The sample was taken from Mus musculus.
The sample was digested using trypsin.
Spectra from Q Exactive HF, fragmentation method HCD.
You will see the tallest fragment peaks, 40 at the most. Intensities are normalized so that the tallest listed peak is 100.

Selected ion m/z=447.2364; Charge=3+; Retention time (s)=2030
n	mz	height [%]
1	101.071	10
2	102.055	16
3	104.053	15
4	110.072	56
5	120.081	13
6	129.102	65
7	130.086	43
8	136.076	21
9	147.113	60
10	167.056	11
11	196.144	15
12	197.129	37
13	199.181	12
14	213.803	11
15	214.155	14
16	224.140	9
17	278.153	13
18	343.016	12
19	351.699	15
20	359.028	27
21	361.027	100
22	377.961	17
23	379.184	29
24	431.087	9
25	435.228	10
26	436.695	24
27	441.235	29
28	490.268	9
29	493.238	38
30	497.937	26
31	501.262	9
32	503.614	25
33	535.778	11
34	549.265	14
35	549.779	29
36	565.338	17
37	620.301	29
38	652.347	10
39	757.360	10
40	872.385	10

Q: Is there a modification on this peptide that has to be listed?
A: None to report.

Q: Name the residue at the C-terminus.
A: That is lysine (K).

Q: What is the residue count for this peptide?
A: Its length is 12 residues.

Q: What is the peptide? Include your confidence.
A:
1. QLLLDHANNSSK - 0.99

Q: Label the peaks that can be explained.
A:
129.102: y1-H2O
147.113: y1
110.072: immonium H
130.086: y1-NH3
493.238: y9²⁺
620.301: y6
441.235: parent-H2O³⁺
379.184: y7²⁺
549.779: y10²⁺
436.695: y8²⁺
565.338: b5-H2O
351.699: b6-H2O²⁺
549.265: y5
214.155: a2
872.385: y8
757.360: y7
101.071: a1
501.262: b9-H2O²⁺
224.140: b2-H2O

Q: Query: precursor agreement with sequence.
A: The m/z calculates to 447.2370, so the error is -1.3 ppm.

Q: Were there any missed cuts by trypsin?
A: No missed sites.

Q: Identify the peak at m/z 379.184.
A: m/z 379.184 corresponds to y7²⁺, i.e. the last 7 residues (HANNSSK), charge 2+.